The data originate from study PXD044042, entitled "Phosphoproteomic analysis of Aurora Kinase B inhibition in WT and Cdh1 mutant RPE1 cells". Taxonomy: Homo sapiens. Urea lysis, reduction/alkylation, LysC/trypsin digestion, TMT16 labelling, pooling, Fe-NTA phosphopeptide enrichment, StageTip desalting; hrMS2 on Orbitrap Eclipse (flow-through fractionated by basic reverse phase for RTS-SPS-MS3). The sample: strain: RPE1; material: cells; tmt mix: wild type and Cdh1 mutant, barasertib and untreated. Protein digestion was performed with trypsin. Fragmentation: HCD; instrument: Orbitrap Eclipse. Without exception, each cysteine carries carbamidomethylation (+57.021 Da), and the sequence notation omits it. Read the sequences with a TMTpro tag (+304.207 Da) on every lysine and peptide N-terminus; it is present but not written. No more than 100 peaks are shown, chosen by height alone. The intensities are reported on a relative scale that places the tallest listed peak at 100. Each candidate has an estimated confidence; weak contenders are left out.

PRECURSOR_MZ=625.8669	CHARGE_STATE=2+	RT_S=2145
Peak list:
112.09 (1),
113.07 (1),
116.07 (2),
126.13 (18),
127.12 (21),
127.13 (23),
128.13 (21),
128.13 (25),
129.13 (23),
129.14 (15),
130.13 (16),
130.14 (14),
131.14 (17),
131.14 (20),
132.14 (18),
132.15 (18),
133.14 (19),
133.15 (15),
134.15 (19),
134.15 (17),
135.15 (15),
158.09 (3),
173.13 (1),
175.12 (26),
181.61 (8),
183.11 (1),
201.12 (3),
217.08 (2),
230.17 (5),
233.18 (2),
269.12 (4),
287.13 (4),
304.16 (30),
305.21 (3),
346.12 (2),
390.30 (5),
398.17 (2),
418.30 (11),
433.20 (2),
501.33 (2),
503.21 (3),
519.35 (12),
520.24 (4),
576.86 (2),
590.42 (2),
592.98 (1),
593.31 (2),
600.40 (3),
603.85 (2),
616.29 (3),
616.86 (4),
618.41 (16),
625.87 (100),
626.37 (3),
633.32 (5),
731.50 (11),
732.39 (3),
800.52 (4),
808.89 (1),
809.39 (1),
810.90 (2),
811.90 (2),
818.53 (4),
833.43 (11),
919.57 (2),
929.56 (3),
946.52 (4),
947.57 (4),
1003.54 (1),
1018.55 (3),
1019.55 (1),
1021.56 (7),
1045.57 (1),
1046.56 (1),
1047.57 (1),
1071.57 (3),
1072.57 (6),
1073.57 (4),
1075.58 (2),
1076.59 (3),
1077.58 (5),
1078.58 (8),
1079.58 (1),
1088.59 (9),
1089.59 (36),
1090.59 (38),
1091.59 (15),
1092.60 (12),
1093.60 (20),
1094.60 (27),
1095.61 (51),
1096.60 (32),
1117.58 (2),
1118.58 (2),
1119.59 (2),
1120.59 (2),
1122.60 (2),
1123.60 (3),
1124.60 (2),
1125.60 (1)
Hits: {"LTVLSEER": "high, 99%"}
Formula: C48[13C]7H96N12[15N]2O18
Calculated monoisotopic mass: 1249.7203 Da
Bond coverage: 7 of 7
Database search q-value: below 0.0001
Protein: Spectrin alpha chain, non-erythrocytic 1 (SPTAN1, Q13813)
Location: 442-449
Precursor neutral mass: 1249.719 Da
Order taken from the database: none
What each peak is: y1 (175.12) | y2 (304.16) | y3 (433.20) | y4 (520.24) | y5 (633.32) | y6 (732.39) | y7 (833.43) | b1 (418.30) | b2 (519.35) | b3 (618.41) | b4 (731.50) | b5 (818.53) | b6 (947.57) | y1-NH3 (158.09) | y2-NH3 (287.13) | y4-NH3 (503.21) | y5-NH3 (616.29) | b2-H2O (501.33) | b3-H2O (600.40) | b5-H2O (800.52) | b6-H2O (929.56) | a1 (390.30) | a3 (590.42) | a6 (919.57) | prec-H2O^2 (616.86) | prec^2 (625.87) | int(SEE) (346.12) | imm(R-NH3) (112.09) | intact tag (305.21) | tag reporter (126.13) | tag reporter (127.12) | tag reporter (127.13) | tag reporter (128.13) | tag reporter (128.13) | tag reporter (129.13) | tag reporter (129.14) | tag reporter (130.13) | tag reporter (130.14) | tag reporter (131.14) | tag reporter (131.14) | tag reporter (132.14) | tag reporter (132.15) | tag reporter (133.14) | tag reporter (133.15) | tag reporter (134.15) | tag reporter (134.15) | tag reporter (135.15) | prec^2 13C (626.37)